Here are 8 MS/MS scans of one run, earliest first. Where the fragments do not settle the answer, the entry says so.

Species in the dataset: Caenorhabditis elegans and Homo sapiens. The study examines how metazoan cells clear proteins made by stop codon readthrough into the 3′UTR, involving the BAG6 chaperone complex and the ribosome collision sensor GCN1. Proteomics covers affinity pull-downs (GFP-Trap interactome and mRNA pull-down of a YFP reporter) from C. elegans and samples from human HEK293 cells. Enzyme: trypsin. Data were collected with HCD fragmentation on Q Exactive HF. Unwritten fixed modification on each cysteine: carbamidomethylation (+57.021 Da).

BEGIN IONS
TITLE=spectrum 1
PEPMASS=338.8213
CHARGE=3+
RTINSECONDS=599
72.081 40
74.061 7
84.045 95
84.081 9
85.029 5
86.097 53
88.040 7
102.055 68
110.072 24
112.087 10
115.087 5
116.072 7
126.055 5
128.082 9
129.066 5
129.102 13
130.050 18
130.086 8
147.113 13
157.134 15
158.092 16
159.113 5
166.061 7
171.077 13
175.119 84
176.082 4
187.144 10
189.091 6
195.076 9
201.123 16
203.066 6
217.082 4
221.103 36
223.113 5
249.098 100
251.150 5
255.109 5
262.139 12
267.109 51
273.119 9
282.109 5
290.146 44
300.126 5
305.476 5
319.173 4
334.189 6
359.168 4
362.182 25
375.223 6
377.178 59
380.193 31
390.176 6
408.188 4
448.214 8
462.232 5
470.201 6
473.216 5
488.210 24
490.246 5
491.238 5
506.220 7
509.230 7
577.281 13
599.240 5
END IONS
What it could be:
1. EHLEESDR (99%)
Peak assignments: imm(E-18) 84.045, imm(L/I) 86.097, imm(D) 88.040, a(1) 102.055, imm(H) 110.072, imm(R-17) 112.087, y(1)-17 158.092, y(1) 175.119, y(3)^2 189.091, internal SD 203.066, internal ES 217.082, b(2)-18 249.098, internal HL 251.150, b(2) 267.109, y(2)-17 273.119, y(2) 290.146, y(3)-18 359.168, b(3)-18 362.182, y(3) 377.178, b(3) 380.193, y(4)-18 488.210, y(4) 506.220, b(4) 509.230

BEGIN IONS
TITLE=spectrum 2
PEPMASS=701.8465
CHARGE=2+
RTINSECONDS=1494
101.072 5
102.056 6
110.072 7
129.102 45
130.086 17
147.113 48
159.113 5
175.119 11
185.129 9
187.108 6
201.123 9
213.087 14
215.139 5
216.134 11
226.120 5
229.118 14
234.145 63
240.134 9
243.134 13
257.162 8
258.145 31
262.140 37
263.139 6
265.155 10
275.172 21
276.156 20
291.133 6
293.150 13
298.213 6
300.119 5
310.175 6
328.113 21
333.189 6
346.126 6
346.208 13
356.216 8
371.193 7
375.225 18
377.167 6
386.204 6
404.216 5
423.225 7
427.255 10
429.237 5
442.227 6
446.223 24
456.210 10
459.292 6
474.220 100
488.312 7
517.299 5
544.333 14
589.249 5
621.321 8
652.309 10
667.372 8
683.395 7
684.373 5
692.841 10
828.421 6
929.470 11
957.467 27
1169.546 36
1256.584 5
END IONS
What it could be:
1. VSEERLNEPDSK (99%)
Peak assignments: imm(E) 102.056, y(1)-18 129.102, y(1)-17 130.086, y(1) 147.113, a(2) 159.113, b(2) 187.108, y(2)-18 216.134, y(2) 234.145, internal PDS 300.119, internal SEE-18 328.113, internal SEE 346.126, y(4) 446.223, y(11)^2 652.309, p-18^2 692.841, b(7) 828.421, a(8) 929.470, b(8) 957.467, b(10) 1169.546, b(11) 1256.584

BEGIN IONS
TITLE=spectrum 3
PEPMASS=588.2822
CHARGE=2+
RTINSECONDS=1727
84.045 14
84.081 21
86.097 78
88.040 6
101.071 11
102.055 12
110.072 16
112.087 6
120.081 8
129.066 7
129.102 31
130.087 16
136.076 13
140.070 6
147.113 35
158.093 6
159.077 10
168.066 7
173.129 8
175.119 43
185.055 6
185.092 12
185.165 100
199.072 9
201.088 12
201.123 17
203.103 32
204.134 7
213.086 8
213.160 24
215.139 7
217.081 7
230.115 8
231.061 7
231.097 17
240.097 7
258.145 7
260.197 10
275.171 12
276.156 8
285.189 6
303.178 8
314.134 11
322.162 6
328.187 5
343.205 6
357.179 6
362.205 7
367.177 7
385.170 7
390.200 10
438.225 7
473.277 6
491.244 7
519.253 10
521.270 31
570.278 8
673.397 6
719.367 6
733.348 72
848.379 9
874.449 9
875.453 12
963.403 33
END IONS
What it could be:
1. VIDDPDGTSTR (99%)
Peak assignments: imm(L/I) 86.097, imm(D) 88.040, imm(R-17) 112.087, y(1)-17 158.093, internal GT 159.077, y(1) 175.119, internal DP-28 185.092, a(2) 185.165, internal DP 213.086, b(2) 213.160, internal DD 231.061, b(3) 328.187, y(7)^2 367.177, y(5) 521.270, y(7) 733.348, y(8) 848.379, y(9) 963.403

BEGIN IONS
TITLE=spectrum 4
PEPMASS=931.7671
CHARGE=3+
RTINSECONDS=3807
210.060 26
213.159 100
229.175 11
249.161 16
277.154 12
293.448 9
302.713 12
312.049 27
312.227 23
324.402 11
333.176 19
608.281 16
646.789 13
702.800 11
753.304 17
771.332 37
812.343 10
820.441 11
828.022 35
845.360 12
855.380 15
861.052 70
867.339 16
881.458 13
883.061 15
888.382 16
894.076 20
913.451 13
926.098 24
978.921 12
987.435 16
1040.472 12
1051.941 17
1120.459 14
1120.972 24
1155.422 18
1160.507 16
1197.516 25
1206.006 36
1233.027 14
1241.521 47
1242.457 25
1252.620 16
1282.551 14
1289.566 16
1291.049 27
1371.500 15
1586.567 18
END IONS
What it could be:
1. LVVAGNHELGFDHDENQGERQDADK (90%)
Peak assignments: b(2) 213.159, b(3) 312.227, y(3) 333.176, y(12)^2 702.800, y(13)^2 771.332, b(8) 820.441, y(22)^3 828.022, p-17^3 926.098, y(17)-17^2 978.921, y(17)^2 987.435, y(18)^2 1051.941, y(10) 1160.507, y(21)-17^2 1197.516, y(21)^2 1206.006, y(22)-17^2 1233.027, y(22)^2 1241.521, b(12) 1252.620, y(23)-17^2 1282.551, y(11) 1289.566, y(23)^2 1291.049

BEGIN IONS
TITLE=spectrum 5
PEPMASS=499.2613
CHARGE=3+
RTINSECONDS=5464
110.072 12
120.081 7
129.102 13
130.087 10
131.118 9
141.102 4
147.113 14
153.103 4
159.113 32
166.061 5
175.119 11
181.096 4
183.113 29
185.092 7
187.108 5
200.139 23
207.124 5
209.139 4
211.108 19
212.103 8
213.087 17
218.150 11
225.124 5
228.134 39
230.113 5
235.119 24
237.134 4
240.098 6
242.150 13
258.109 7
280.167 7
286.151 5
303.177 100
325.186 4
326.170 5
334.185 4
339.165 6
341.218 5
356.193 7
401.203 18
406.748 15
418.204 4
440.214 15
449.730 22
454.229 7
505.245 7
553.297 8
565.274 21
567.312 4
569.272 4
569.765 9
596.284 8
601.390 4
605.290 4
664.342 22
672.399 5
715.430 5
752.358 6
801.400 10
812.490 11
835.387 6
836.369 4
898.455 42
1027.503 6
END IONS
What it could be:
1. LNLQEPHVFDQR (99%)
Peak assignments: imm(H) 110.072, imm(F) 120.081, y(1) 175.119, a(2) 200.139, internal PH-28 207.124, internal HV-28 209.139, b(2)-17 211.108, b(2) 228.134, internal QE-28 230.113, internal PH 235.119, internal HV 237.134, internal QE-18 240.098, internal LQ 242.150, internal QE 258.109, y(2)-17 286.151, y(2) 303.177, internal PHV 334.185, b(3) 341.218, internal NLQ 356.193, y(6)^2 401.203, y(3) 418.204, y(7)^2 449.730, y(8)-18^2 505.245, y(4) 565.274, y(9)-18^2 569.272, y(9)-17^2 569.765, internal PHVFD 596.284, y(5) 664.342, y(6) 801.400, y(7) 898.455, y(8) 1027.503

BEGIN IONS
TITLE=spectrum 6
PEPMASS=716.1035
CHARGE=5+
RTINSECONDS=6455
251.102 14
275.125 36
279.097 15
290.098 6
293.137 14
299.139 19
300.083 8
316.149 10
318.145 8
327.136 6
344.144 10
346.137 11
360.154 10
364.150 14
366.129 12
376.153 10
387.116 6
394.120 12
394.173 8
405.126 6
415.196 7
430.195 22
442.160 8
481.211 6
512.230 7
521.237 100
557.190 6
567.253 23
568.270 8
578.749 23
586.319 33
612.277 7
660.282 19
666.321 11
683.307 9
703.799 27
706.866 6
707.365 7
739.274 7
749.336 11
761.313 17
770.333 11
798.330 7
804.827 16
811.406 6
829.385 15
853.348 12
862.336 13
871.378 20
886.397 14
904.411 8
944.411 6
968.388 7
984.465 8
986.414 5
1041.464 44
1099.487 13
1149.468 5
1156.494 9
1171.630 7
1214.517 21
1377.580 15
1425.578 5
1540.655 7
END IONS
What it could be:
1. EAYYDDLTSHETSLDLDSDSYDPDYVHHHH (99%)
Peak assignments: internal SY 251.102, y(2)-18 275.125, internal YD 279.097, internal SDS 290.098, y(2) 293.137, internal YY-28 299.139, internal SLD 316.149, internal YY 327.136, internal DDL 344.144, b(3)-18 346.137, b(3) 364.150, internal DSY 366.129, internal YDP 376.153, internal DSDS 405.126, y(6)^2 415.196, y(3) 430.195, internal YYD 442.160, y(8)-18^2 512.230, y(8)^2 521.237, internal YYDD 557.190, y(4) 567.253, y(9)^2 578.749, internal PDYVH 612.277, y(10)^2 660.282, y(5) 666.321, y(11)^2 703.799, internal PDYVHH 749.336, y(12)^2 761.313, y(13)^2 804.827, y(6) 829.385, y(14)^2 862.336, y(7) 944.411, y(8) 1041.464, y(9) 1156.494, b(12) 1425.578

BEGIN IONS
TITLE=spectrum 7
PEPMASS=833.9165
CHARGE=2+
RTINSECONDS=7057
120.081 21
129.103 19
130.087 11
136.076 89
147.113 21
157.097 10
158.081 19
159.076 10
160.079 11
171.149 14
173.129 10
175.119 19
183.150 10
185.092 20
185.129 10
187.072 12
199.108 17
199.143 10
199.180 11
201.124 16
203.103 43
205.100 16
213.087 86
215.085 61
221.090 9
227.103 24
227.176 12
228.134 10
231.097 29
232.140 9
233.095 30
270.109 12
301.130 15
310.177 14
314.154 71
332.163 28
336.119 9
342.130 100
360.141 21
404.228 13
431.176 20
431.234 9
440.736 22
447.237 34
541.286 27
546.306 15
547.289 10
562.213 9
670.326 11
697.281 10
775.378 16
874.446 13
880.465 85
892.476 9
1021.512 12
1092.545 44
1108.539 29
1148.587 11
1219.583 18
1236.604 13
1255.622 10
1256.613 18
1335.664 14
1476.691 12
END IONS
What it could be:
1. MTVVQSFVNDVHYK (99%)
Peak assignments: imm(F) 120.081, y(1)-18 129.103, y(1)-17 130.087, imm(Y) 136.076, y(1) 147.113, internal VV-28 171.149, internal TV-28 173.129, internal VV 199.143, internal TV 201.124, a(2) 205.100, b(2)-18 215.085, internal VQ 228.134, b(2) 233.095, internal HY 301.130, y(2) 310.177, b(3)-18 314.154, b(3) 332.163, b(4) 431.234, y(3) 447.237, b(5)-18 541.286, y(4) 546.306, b(12)-18^2 670.326, y(6) 775.378, y(7) 874.446, y(8) 1021.512, y(9) 1108.539, y(10)-17 1219.583, y(10) 1236.604, y(11) 1335.664

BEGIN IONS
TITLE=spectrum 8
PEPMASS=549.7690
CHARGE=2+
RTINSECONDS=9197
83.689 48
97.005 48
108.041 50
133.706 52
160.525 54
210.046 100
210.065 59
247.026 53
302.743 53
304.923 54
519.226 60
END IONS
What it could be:
1. [-17.0265]-QM[+15.9949]FLIYER (60%)
Peak assignments: b(4) 519.226